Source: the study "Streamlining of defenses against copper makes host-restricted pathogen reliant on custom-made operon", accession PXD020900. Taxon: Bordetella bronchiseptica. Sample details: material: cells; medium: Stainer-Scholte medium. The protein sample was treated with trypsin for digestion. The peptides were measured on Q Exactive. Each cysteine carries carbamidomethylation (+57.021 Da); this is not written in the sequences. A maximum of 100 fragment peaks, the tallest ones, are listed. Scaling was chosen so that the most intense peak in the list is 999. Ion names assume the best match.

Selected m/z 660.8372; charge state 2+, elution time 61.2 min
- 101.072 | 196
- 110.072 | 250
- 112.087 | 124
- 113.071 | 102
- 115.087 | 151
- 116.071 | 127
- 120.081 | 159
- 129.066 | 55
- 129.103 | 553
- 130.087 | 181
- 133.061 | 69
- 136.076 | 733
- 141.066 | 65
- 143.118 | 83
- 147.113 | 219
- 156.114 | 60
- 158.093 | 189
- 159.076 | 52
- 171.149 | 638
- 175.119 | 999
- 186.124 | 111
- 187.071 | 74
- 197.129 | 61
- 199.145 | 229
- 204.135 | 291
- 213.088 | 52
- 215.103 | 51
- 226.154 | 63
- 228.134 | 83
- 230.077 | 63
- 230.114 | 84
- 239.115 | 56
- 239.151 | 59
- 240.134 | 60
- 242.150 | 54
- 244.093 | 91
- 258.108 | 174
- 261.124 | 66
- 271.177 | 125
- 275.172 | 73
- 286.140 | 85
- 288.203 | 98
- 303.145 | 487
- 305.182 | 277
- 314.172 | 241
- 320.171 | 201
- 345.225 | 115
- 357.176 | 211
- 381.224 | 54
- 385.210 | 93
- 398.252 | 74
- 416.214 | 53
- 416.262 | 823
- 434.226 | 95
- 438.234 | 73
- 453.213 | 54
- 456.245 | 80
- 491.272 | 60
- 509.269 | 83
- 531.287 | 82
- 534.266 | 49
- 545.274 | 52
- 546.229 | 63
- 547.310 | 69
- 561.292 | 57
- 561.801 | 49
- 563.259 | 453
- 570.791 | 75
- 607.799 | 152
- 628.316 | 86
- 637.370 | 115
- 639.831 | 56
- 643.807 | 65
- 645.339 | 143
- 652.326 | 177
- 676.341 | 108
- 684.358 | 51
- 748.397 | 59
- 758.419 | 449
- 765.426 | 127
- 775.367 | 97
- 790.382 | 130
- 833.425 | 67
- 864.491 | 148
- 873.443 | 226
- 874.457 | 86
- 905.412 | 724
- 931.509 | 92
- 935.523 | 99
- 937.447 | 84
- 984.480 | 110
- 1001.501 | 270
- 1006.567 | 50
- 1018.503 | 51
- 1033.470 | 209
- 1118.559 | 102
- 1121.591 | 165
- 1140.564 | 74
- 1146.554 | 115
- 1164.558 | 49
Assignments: imm(Q) 101.072, imm(R-NH3) 112.087, imm(Y) 136.076, y1-NH3 158.093, y1 175.119, int. LN 228.134, int. ND 230.077, int. QL 242.150, int. QD 244.093, y2-NH3 271.177, y2 288.203, b2-NH3 303.145, b2 320.171, int. QDL 357.176, y3-H2O 398.252, y3 416.262, b7²⁺ 453.213, y4 531.287, b4-NH3 546.229, b4 563.259, y9-NH3²⁺ 570.791, precursor-NH3²⁺ 652.326, b5 676.341, y6 758.419, b6 790.382, y7 873.443, b7 905.412, y8-NH3 984.480, y8 1001.501, b8 1033.470, a9 1118.559, b9 1146.554
Interpretation: YRQDLNDQLR
ID confidence: confident
Formula: C55H89N19O19; Backbone bonds with an ion: 8 of 9; Observed mass: 1319.660 Da
Probably mixed in: M[+15.9949]DKGDVIIETGK (2+, m/z 661.34): y1 147.113, y2 204.135, y3 305.182, y4 434.226, y5 547.310, b7 775.367, y9 931.509